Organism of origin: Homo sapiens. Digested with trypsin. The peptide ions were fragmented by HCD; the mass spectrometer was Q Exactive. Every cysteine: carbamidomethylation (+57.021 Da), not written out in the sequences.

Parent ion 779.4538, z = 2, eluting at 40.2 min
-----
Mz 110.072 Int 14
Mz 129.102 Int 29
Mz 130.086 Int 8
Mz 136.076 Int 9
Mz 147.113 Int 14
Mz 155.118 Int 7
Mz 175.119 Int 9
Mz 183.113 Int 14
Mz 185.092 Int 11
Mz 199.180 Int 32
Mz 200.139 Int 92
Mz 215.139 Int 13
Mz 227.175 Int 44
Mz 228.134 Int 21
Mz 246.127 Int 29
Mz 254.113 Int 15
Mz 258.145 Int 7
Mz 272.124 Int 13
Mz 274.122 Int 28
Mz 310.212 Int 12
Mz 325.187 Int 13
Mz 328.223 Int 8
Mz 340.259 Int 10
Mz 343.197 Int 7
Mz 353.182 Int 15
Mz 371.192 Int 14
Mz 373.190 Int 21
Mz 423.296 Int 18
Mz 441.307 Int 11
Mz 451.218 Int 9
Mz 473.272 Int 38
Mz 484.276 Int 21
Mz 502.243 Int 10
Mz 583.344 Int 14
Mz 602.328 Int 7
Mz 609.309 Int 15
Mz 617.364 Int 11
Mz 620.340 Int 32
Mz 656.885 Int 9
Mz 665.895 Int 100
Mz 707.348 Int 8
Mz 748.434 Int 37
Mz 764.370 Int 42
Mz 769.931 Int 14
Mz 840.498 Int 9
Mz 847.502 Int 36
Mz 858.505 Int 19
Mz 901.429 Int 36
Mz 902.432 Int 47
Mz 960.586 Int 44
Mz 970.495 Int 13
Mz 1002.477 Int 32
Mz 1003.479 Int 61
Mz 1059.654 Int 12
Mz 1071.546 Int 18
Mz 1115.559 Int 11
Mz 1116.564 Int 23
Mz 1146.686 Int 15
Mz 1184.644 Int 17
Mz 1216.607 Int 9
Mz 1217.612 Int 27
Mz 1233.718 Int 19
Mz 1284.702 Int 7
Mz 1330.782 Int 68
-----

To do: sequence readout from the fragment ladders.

From precursor m/z 779.4538 and charge 2+, the neutral mass comes to 1556.893 Da.

y series, read from the C-terminus, starting from water plus a proton (19.018):
y1 147.113: +128.095 = K
y? 473.272: +326.159 = a gap, not read here
y? 620.340: +147.068 = F
y? 748.434: +128.094 = K
y? 847.502: +99.068 = V
y? 960.586: +113.084 = L/I
y? 1059.654: +99.068 = V
y? 1146.686: +87.032 = S
y? 1233.718: +87.032 = S
y? 1330.782: +97.064 = P
Going from the last y ion to the whole peptide (MH+): 227.12 = a gap consistent with A + R, or L/I + N, or Q + V

b series, reading in from the N-terminus, initial value a proton (1.007):
b2 228.134: +227.127 = a gap consistent with A + R, or L/I + N, or Q + V
b3 325.187: +97.053 = P

Putting the steps together: <gap 227.127>PSSVLVKF<gap 326.159>K. This is not a full sequence. Mass does not tell L from I, so L stands for either.

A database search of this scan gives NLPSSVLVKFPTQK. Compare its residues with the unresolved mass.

- NL: calculated 227.127, observed 227.127
- PTQ: calculated 326.159, observed 326.159
Peptide mass: 1556.893 Da (calculated).

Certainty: confident
What each peak is: 129.102 (y1-H2O) | 130.086 (y1-NH3) | 147.113 (y1) | 185.092 (PS internal) | 200.139 (a2) | 228.134 (b2) | 254.113 (PSS-H2O internal) | 258.145 (y2-NH3) | 272.124 (PSS internal) | 325.187 (b3) | 371.192 (PSSV internal) | 473.272 (y4) | 484.276 (PSSVL internal) | 583.344 (PSSVLV internal) | 602.328 (y5-H2O) | 617.364 (y11 2+) | 620.340 (y5) | 656.885 (y12-H2O 2+) | 665.895 (y12 2+) | 748.434 (y6) | 847.502 (y7) | 960.586 (y8) | 1059.654 (y9) | 1146.686 (y10) | 1233.718 (y11) | 1330.782 (y12)
Likely co-fragmented peptide: LILTLTHGTAVCTR, 2+, precursor 778.43. Ions: 175.119 (y1) | 227.175 (b2) | 340.259 (b3) | 441.307 (b4) | 707.348 (y6) | 764.370 (y7) | 901.429 (y8) | 1002.477 (y9) | 1115.559 (y10) | 1216.607 (y11)